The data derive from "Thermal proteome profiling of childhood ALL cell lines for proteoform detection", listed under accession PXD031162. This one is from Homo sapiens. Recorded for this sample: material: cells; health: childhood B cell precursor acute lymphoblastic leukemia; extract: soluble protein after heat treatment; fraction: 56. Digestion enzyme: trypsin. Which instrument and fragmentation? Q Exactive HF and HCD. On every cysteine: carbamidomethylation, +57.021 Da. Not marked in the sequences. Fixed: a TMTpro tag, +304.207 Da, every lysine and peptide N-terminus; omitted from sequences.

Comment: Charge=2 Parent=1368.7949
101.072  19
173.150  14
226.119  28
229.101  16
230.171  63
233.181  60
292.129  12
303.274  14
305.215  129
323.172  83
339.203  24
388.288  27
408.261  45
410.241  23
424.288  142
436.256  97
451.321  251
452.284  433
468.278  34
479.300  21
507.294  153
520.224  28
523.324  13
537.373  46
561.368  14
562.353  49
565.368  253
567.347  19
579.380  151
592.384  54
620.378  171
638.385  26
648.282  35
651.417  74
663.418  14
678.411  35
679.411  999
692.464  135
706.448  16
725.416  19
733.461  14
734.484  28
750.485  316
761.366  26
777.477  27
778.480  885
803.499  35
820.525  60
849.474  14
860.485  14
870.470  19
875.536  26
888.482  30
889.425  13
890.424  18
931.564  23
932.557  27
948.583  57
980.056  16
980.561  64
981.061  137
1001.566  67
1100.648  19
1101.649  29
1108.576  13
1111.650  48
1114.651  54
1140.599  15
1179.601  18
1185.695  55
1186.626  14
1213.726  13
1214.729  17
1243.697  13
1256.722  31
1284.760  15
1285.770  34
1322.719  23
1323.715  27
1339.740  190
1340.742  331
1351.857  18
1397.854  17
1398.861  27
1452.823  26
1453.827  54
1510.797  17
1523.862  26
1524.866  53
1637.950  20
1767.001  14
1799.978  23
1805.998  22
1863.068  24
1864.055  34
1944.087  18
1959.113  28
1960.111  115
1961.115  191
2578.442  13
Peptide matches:
1) FINVPPQIALPMYQQLQK	99%
Modifications: only the fixed ones | Chemical formula: C116[13C]14H208N26[15N]4O31S | Calculated mass: 2735.5694 Da | Intensity explained: 71% | Bond coverage: 15 of 17 | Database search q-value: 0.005 | Protein: BRCA2 and CDKN1A-interacting protein (BCCIP, Q9P287) | Position in protein: 184-201 | Species: Homo sapiens | Observed mass: 2735.575 Da | Order taken from the database: P6-Q7, P11-M12
Ions assigned:
101.072,imm. Q
226.119,int. PQ
229.101,int. PM
292.129,int. YQ
305.215,tag ion
323.172,int. PPQ
339.203,int. PQI
410.241,int. PQIA
424.288,a(1)
436.256,int. PPQI
451.321,y(1)
452.284,b(1)
507.294,int. PPQIA
520.224,int. PMYQ
523.324,int. PQIAL
537.373,a(2)
561.368,y(2)-H2O
562.353,y(2)-NH3
565.368,b(2)
579.380,y(2)
620.378,int. PPQIAL
648.282,int. PMYQQ
651.417,a(3)
679.411,b(3)
692.464,y(3)
750.485,a(4)
761.366,int. PMYQQL
778.480,b(4)
803.499,y(4)-NH3
820.525,y(4)
875.536,b(5)
931.564,y(5)-NH3
948.583,y(5)
980.056,y(14) 2+
1100.648,b(7)
1111.650,y(6)
1213.726,b(8)
1214.729,b(8) 13C
1284.760,b(9)
1322.719,y(8)-NH3
1323.715,y(8)-NH3 13C
1339.740,y(8)
1397.854,b(10)
1398.861,b(10) 13C
1452.823,y(9)
1523.862,y(10)
1959.113,y(14)